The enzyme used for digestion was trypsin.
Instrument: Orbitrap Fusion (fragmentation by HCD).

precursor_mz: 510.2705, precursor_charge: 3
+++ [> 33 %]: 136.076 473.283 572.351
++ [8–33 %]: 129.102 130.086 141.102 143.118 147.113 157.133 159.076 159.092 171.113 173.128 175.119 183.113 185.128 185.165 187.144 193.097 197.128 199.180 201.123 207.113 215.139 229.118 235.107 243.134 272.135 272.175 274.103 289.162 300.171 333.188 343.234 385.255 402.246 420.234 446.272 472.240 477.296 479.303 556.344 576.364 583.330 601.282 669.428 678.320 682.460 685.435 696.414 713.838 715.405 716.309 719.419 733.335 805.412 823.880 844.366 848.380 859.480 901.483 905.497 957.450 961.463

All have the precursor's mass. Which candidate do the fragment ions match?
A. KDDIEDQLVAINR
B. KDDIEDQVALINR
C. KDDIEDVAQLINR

Candidate A, KDDIEDQLVAINR. Matching b and y ions: 11 for A, 8 for B and 6 for C.

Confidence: almost certain
Labelled peaks:
175.12: y1
289.16: y2
402.25: y3
473.28: y4
572.35: y5
685.44: y6
472.24: b4
601.28: b5
716.31: b6
844.37: b7
957.45: b8
272.14: y2-NH3